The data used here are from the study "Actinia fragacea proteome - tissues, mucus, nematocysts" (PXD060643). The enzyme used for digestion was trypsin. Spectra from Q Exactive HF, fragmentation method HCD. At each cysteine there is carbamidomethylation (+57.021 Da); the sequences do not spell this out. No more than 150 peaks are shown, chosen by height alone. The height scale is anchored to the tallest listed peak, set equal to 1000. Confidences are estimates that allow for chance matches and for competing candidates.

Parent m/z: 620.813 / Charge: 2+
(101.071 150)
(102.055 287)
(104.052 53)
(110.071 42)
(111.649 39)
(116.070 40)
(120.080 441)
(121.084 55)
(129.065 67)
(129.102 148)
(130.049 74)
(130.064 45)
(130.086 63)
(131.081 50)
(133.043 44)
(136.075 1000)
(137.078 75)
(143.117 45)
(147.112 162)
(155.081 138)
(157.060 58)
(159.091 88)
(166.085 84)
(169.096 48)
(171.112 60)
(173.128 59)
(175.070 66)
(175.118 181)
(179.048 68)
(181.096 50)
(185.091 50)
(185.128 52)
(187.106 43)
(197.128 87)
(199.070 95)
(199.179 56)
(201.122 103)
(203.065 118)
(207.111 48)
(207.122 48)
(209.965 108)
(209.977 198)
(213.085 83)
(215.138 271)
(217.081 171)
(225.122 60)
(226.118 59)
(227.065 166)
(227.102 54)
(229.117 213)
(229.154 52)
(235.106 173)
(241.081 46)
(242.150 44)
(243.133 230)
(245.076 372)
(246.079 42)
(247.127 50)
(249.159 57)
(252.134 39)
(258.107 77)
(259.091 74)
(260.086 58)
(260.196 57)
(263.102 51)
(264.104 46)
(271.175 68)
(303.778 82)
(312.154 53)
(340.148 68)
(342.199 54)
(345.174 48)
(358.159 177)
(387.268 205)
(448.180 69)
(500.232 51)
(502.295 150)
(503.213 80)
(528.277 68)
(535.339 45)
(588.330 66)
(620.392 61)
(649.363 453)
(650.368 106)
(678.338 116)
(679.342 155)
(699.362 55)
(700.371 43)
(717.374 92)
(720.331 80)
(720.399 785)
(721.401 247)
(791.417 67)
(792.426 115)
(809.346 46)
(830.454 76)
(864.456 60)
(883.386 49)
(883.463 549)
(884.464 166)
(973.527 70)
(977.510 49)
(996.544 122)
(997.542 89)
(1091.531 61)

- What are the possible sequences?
  EDLYAFDVLR (high, 99%)

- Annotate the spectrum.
  * 136.075 = immonium Y
* 720.399 = y6
* 883.463 = y7
* 649.363 = y5
* 120.080 = immonium F
* 245.076 = b2
* 102.055 = a1
* 721.401 = y6 isotope
* 229.117 = internal DL
* 387.268 = y3
* 175.118 = y1
* 358.159 = b3
* 235.106 = internal YA
* 217.081 = a2
* 884.464 = y7 isotope
* 227.065 = b2-18
* 502.295 = y4
* 996.544 = y8
* 650.368 = y5 isotope
* 201.122 = internal DL-28
* 997.542 = y8 isotope
* 503.213 = b4-18
* 137.078 = immonium Y isotope
* 271.175 = y2-17
* 340.148 = b3-18
* 121.084 = immonium F isotope
* 263.102 = internal FD
* 207.111 = internal YA-28
* 246.079 = b2 isotope